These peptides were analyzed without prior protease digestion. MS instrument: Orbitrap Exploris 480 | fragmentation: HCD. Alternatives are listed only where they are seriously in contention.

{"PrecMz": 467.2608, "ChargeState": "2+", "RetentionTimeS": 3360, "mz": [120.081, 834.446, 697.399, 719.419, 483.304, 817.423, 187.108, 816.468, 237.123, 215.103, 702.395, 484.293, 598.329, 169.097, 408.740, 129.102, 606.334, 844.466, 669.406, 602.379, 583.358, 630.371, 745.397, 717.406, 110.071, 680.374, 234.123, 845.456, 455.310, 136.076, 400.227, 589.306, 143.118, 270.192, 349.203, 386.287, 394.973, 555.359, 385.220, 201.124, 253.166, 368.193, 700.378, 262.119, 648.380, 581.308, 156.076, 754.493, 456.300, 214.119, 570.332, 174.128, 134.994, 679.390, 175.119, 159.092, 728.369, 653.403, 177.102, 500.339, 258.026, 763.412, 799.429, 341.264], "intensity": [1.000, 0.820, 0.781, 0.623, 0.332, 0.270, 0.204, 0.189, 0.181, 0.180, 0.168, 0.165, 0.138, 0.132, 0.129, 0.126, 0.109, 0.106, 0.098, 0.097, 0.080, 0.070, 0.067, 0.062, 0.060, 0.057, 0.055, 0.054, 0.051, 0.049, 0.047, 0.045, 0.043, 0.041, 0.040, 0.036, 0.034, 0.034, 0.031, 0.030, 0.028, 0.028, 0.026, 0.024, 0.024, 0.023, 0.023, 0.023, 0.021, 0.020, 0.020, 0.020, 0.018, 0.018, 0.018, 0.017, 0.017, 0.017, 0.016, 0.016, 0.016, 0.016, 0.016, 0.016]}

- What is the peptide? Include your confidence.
  VDLRVNFA (0.99)

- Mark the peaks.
  F immonium = 120.081, a2 = 187.108, internal VN = 214.119, b2 = 215.103, internal NF-CO = 234.123, y2 = 237.123, internal NF = 262.119, internal LR = 270.192, b6++ = 349.203, internal DLR = 385.220, internal LRVN = 483.304, a5 = 555.359, b5 = 583.358, y5-NH3 = 589.306, y5 = 606.334, a6 = 669.406, b6-H2O = 679.390, b6-NH3 = 680.374, b6 = 697.399, y6-NH3 = 702.395, y6 = 719.419, a7 = 816.468, y7-NH3 = 817.423, y7 = 834.446, b7 = 844.466